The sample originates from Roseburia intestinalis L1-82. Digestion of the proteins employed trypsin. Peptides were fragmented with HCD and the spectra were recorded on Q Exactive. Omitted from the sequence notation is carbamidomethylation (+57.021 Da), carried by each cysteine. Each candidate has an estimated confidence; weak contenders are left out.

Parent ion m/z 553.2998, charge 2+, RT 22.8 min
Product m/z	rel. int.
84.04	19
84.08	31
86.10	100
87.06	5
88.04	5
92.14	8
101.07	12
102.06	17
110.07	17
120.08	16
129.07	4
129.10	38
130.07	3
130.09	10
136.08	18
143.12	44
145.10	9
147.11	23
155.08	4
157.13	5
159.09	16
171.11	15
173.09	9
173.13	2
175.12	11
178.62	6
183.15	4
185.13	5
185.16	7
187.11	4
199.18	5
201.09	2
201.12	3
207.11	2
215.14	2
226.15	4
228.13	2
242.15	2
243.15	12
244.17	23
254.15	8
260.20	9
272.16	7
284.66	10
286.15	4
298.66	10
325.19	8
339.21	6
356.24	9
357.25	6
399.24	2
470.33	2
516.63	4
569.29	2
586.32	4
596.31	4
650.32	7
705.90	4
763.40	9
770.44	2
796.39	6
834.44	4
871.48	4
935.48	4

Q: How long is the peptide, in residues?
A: 10 amino acid residues.

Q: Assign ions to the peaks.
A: 147.11: y1+ +K, 260.20: y2+ +I, 650.32: y5+ +QM[Oxidation]D, 763.40: y6+ +I, 834.44: y7+ +A, 935.48: y8+ +T, 171.11: b2+ +GI, 272.16: b3+ +T, 129.10: y1-H2O+, 130.09: y1-NH3+, 586.32: y5-CH4SO+, 770.44: y7-CH4SO+, 871.48: y8-CH4SO+, 254.15: b3-H2O+, 325.19: b4-H2O+, 143.12: a2+, 244.17: a3+, 145.10: int(TA-CO), 155.08: int(TA-H2O), 157.13: int(AI-CO), 173.09: int(TA), 185.13: int(AI), 215.14: int(IT), 242.15: int(IQ), 84.04: imm. Q-NH3, 84.08: imm. K-NH3, 86.10: imm. L/I, 88.04: imm. D, 101.07: imm. Q

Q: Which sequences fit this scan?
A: GITAIQM[Oxidation]DIK
P(correct): 0.99

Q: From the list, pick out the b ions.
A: b2 and b3.

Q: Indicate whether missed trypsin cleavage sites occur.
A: There are none.

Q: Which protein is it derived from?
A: Polyribonucleotide nucleotidyltransferase (pnp, C7GDJ9), residues 523 to 532.